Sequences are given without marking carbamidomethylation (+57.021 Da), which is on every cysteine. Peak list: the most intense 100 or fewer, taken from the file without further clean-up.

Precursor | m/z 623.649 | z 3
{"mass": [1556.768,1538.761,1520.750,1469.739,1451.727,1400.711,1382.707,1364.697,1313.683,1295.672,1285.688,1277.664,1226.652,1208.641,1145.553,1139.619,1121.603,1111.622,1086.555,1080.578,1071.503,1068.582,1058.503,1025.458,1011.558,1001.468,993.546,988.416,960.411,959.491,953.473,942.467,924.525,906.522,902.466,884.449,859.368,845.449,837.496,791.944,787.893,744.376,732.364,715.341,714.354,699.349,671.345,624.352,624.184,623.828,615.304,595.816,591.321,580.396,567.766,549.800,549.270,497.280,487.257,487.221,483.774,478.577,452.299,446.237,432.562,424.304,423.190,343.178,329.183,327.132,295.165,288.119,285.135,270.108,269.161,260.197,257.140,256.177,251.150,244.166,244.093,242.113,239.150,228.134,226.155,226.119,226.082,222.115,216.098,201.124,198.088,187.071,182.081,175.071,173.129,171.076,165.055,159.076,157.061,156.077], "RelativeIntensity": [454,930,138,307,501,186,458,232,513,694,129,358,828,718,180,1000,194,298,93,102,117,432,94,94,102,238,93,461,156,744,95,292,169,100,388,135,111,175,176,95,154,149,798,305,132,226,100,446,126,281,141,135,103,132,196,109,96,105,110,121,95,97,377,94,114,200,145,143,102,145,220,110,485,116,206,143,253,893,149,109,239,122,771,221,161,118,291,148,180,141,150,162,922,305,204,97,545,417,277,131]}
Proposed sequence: VRPVKAGESSGASSSSSIY (prob. 0.99)
Modified residues: none
Elemental formula: C78H129N23O30
Calculated mass: 1867.9276 Da
Intensity explained: 42%
Cleavages seen: 14 of 18
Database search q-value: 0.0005
Source protein: Pre-mRNA-splicing factor RBM22 (rbm-22, Q22412)
Location: 373-391
Species: Caenorhabditis elegans
Neutral mass: 1867.925 Da
Specificity: one end was not made by the enzyme
Order taken from the database: V1-R2, P3-V4, A6-E8
Identified fragments: 182.081 y1 | 198.088 int. SGA-H2O | 216.098 int. SGA | 239.150 b2-NH3 | 256.177 b2 | 295.165 y2 | 424.304 a4 | 452.299 b4 | 497.280 b10-H2O^2 | 580.396 b5 | 744.376 b16^2 | 787.893 b17^2 | 837.496 b8 | 906.522 b9-H2O | 924.525 b9 | 993.546 b10-H2O | 1011.558 b10 | 1068.582 b11 | 1111.622 a12 | 1121.603 b12-H2O | 1139.619 b12 | 1208.641 b13-H2O | 1226.652 b13 | 1285.688 a14 | 1295.672 b14-H2O | 1313.683 b14 | 1382.707 b15-H2O | 1400.711 b15 | 1469.739 b16-H2O | 1556.768 b17-H2O

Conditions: Sample species: Caenorhabditis elegans. The study asks whether the disordered C-terminal domain of the synaptonemal complex protein SYP-4 carries phosphorylation sites that regulate meiotic crossovers in C. elegans. HA-tagged SYP-4 was immunoprecipitated from meiotic nuclei of synchronised young adults (three biological replicates; two trypsin-digested, one chymotrypsin-digested) and analysed for phosphosites. There are no treatment or genotype comparisons. Conditions of this sample: strain: syp-4::ha(ie29); gfp::cosa-1(meIs8); genotype: HA-tagged SYP-4, GFP-tagged COSA-1; material: meiotic nuclei from germline; time: young adult (48 hours after L1); medium: peptone-enriched nematode growth medium with E. coli OP50; treatment: bait: anti-HA antibody (SYP-4::HA); extract: anti-HA immunoprecipitation, in-gel digestion. Protein digestion was performed with chymotrypsin.